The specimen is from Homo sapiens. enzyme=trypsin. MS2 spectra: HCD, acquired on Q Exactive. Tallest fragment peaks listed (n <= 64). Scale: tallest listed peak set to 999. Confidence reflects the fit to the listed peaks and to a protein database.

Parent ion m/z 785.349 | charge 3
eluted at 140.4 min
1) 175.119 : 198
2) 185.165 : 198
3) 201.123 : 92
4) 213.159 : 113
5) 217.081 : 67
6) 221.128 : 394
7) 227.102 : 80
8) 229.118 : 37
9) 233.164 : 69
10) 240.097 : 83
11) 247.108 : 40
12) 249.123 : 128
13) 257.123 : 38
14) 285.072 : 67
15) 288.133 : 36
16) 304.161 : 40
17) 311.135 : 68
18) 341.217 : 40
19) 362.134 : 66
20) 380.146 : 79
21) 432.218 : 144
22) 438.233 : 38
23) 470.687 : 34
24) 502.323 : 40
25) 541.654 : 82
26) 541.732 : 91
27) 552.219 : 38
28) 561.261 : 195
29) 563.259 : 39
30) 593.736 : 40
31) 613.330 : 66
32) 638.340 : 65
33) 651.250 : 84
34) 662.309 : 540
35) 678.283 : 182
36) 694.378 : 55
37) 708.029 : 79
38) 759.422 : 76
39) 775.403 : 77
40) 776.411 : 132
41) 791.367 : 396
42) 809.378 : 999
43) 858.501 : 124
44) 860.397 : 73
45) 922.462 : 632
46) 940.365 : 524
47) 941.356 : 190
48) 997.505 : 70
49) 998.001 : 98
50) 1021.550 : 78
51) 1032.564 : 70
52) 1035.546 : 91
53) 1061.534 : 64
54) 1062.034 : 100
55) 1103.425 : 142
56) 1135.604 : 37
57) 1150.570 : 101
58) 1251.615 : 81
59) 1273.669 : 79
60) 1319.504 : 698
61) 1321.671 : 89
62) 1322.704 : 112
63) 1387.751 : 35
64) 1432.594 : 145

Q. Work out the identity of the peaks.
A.
  175.119 y1 +R
  304.161 y2 +E
  432.218 y3 +Q
  561.261 y4 +E
  662.309 y5 +T
  809.378 y6 +F
  922.462 y7 +L
  1035.546 y8 +I
  1150.570 y9 +D
  1251.615 y10 +T
  563.259 b4
  678.283 b5 +D
  791.367 b6 +L
  940.365 b7 +C(mmts)
  470.687 b7++
  1103.425 b8 +Y
  552.219 b8++
  1319.504 b10 +TD
  1432.594 b11 +I
  593.736 b9-H2O++
  651.250 b10-H2O++
  201.123 DL-CO internal
  217.081 TD internal
  221.128 FT-CO internal
  229.118 DL internal
  249.123 FT internal
  362.134 YTD-H2O internal
  380.146 YTD internal

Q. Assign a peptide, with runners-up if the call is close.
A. RYDQDLC(mmts)YTDILFTEQER
Certainty: near certain, 99%

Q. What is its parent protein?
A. 116 kDa U5 small nuclear ribonucleoprotein component (EFTUD2, Q15029), residues 160 to 177.

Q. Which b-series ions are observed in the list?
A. b4, b5, b6, b7, b8, b10 and b11.